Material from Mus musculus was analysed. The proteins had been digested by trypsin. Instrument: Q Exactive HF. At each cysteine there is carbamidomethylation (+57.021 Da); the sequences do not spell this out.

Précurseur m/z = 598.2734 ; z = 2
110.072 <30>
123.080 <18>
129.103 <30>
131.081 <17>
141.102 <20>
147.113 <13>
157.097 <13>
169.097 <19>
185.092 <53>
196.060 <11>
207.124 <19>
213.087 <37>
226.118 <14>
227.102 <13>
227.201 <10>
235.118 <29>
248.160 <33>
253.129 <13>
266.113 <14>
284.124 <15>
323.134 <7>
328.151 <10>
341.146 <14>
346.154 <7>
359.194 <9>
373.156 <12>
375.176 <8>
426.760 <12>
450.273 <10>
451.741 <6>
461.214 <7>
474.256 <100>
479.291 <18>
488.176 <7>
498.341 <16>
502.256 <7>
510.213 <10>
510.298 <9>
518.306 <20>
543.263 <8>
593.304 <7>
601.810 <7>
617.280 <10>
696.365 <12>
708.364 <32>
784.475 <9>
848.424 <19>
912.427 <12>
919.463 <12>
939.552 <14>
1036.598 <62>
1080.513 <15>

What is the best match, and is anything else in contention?
- DPAGM(+15.99)PHPETK, very strong

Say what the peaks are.
imm(H) (110.07), y1-H2O (129.10), internal PA-CO (141.10), y1 (147.11), internal PA (169.10), a2 (185.09), internal PH-CO (207.12), b2 (213.09), internal PAG (226.12), internal PE (227.10), internal PH (235.12), y2 (248.16), b3-H2O (266.11), b3 (284.12), b4-H2O (323.13), internal PET (328.15), b4 (341.15), y3-H2O (359.19), internal PAGM(+15.99) (373.16), internal PHPE (461.21), y4 (474.26), b5 (488.18), y5-H2O (593.30), y6 (708.36), y8-CH4SO (848.42), y8 (912.43), y9-CH4SO (919.46), y10 (1080.51)

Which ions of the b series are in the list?
b2, b3, b4 and b5.

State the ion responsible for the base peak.
At m/z 474.256: y4, corresponding to the last 4 residues (PETK), charge 1+.